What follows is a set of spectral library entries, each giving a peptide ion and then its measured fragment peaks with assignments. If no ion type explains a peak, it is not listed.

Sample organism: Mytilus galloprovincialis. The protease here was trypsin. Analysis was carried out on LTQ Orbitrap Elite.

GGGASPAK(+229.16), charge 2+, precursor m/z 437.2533
631.396 : 28 "y4"
544.365 : 100 "y3"
447.312 : 66 "y2"
376.275 : 56 "y1"
243.108 : 8 "b4"
230.170 : 43 "whole tag"
216.097 : 7 "int. GAS"
215.114 : 11 "a4"
198.087 : 8 "int. GAS-H2O"
172.071 : 26 "b3"
115.050 : 6 "b2"
Assignment confidence: almost certain

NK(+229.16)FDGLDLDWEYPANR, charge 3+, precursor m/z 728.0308
1278.569 : 27 "y10"
1247.633 : 82 "b9"
1050.453 : 76 "y8"
1019.529 : 49 "b7"
935.433 : 100 "y7"
791.421 : 57 "b5"
749.358 : 65 "y6"
734.400 : 64 "b4"
620.316 : 85 "y5"
619.375 : 23 "b3"
603.290 : 24 "y5-NH3"
472.307 : 86 "b2"
457.251 : 82 "y4"
444.313 : 18 "a2"
440.224 : 34 "y4-NH3"
316.129 : 22 "int. WE"
230.170 : 84 "whole tag"
175.118 : 26 "y1"
159.091 : 68 "immonium W"
136.075 : 25 "immonium Y"
120.080 : 54 "immonium F"
Assignment confidence: almost certain

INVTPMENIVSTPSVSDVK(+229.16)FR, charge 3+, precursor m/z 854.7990
1550.874 : 46 "y12"
1451.809 : 100 "y11"
1433.783 : 15 "y11-H2O"
1364.763 : 20 "y10"
1263.723 : 84 "y9"
1246.693 : 7 "y9-NH3"
1245.721 : 5 "y9-H2O"
1166.665 : 8 "y8"
980.576 : 7 "y6"
778.509 : 22 "y4"
585.267 : 6 "int. PMENI"
472.186 : 27 "int. PMEN"
428.249 : 7 "b4"
358.143 : 13 "int. PME"
327.202 : 13 "b3"
315.167 : 7 "int. NVT"
244.093 : 6 "int. EN"
230.170 : 7 "whole tag"
229.100 : 13 "int. PM"
228.134 : 39 "b2"
214.119 : 6 "int. NV"
211.108 : 8 "b2-NH3"
201.105 : 13 "int. PM-CO"
200.140 : 7 "a2"
Assignment confidence: almost certain